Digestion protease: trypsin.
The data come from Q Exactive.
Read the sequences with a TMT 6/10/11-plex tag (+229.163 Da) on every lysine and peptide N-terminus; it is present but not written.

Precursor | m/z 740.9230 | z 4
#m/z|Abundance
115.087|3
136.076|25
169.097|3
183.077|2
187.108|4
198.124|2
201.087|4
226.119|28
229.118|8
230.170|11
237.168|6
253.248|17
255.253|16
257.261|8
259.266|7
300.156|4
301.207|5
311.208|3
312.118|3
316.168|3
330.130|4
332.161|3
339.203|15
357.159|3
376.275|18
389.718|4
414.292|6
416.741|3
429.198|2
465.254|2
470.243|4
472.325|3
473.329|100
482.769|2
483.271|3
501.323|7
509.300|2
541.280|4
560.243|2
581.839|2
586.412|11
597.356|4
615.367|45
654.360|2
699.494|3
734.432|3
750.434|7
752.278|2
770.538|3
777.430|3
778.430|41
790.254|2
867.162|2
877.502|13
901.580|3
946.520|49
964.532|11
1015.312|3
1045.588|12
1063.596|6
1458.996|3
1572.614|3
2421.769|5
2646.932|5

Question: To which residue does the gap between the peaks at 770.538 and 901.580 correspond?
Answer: The step is 131.042; methionine (M) has residue mass 131.040 and matches it.

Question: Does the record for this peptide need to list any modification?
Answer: Nope.

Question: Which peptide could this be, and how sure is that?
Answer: AISNYVSVVEAEVMPQIMALLPK (prob. 0.99)

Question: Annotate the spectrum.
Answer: 136.076 (Imm-Y) | 169.097 (internal VS-H2O) | 183.077 (internal EA-H2O) | 187.108 (internal VS) | 198.124 (internal PQ-CO) | 201.087 (internal EA) | 226.119 (internal PQ) | 229.118 (internal VE) | 230.170 (intact tag) | 237.168 (y2++) | 300.156 (internal VEA) | 301.207 (b1) | 312.118 (internal EAE-H2O) | 316.168 (internal IMA) | 330.130 (internal EAE) | 339.203 (internal PQI) | 357.159 (internal MPQ) | 376.275 (y1) | 414.292 (b2) | 429.198 (internal VEAE) | 470.243 (internal MPQI) | 473.329 (y2) | 501.323 (b3) | 541.280 (internal PQIMA) | 586.412 (y3) | 597.356 (b4-H2O) | 615.367 (b4) | 654.360 (internal PQIMAL) | 699.494 (y4) | 750.434 (a5) | 770.538 (y5) | 778.430 (b5) | 877.502 (b6) | 901.580 (y6) | 946.520 (b7-H2O) | 964.532 (b7) | 1045.588 (b8-H2O) | 1063.596 (b8)

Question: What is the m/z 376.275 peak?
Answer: It is y1 at m/z 376.275: the last residue (K), charge 1+.

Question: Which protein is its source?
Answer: Transportin mos14 (KIW84_041760, A0A9D4X963, Pisum sativum), residues 463 to 485.

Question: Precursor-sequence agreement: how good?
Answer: The error is +3.3 ppm, given a calculated m/z of 740.9206.

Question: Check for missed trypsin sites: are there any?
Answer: No site was missed.